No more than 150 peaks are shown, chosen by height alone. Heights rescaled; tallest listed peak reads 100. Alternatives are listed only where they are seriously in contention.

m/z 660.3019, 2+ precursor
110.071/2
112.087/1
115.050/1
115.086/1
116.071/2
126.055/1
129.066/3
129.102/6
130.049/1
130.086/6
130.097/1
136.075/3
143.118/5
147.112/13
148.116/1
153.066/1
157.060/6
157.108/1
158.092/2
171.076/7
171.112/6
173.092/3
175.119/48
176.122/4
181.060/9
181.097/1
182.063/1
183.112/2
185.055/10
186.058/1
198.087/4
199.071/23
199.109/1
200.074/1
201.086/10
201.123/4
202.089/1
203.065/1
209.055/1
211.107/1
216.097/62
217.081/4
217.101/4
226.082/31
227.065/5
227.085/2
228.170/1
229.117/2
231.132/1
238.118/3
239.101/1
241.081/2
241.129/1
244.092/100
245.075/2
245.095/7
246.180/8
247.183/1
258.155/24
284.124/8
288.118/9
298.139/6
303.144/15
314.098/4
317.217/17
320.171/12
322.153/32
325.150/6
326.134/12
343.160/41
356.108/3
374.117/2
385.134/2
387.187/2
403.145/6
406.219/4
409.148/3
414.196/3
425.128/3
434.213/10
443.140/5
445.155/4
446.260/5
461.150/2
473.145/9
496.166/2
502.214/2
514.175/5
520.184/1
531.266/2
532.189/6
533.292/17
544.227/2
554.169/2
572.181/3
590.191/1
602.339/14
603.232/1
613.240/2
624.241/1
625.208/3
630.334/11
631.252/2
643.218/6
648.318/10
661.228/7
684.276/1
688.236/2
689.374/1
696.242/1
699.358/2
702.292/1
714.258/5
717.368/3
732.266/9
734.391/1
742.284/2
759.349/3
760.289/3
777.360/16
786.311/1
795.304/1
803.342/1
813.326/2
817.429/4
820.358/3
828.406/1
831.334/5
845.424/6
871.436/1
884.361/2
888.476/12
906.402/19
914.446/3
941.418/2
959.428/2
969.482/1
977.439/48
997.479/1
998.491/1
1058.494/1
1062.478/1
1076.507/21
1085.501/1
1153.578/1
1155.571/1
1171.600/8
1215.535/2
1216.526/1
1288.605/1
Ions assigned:
y1-18: 129.10
y1-17: 130.09
int(VA-28): 143.12
y1: 147.11
y1 isotope: 148.12
int(VA): 171.11
int(AE-28): 173.09
int(DS-18): 185.06
int(DS-18) isotope: 186.06
int(SE-18): 199.07
int(SE-18) isotope: 200.07
int(AE): 201.09
int(EV-28): 201.12
int(AE) isotope: 202.09
int(DS): 203.07
int(EV-18): 211.11
a2: 216.10
int(SE): 217.08
a2 isotope: 217.10
b2-18: 226.08
b2-17: 227.07
b2-18 isotope: 227.09
y2-18: 228.17
int(EV): 229.12
b2: 244.09
int(ED): 245.08
b2 isotope: 245.10
y2: 246.18
y2 isotope: 247.18
int(SEA): 288.12
y3: 317.22
b3-18: 325.15
b3-17: 326.13
b3: 343.16
int(EED-18): 356.11
int(EED): 374.12
int(SEAV): 387.19
int(DSEA): 403.15
b4: 414.20
int(AEED): 445.16
y4: 446.26
int(EEDS): 461.15
y5: 533.29
y6: 648.32
y7-18: 759.35
y7: 777.36
y8: 906.40
y9-18: 959.43
y9: 977.44
y10-18: 1058.49
y10: 1076.51
Possible sequences:
1. NEVAEEDSEAVK | confident
PTMs: none; Molecular formula: C53H86N14O25; Explained intensity: 58%

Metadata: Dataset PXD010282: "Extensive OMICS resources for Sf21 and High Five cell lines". Species in the dataset: Spodoptera frugiperda and Trichoplusia ni. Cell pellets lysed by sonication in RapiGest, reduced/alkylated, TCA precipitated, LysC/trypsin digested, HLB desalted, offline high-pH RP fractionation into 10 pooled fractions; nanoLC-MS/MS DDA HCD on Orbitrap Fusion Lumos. The sample: strain: Sf21; material: cells; extract: tryptic peptides, high pH reversed-phase prefractionated; method: MaxQuant Andromeda peak list, HCD FTMS. The enzyme used for digestion was trypsin. Multiply charged fragments may be listed at their singly charged m/z, since the data were charge-deconvoluted.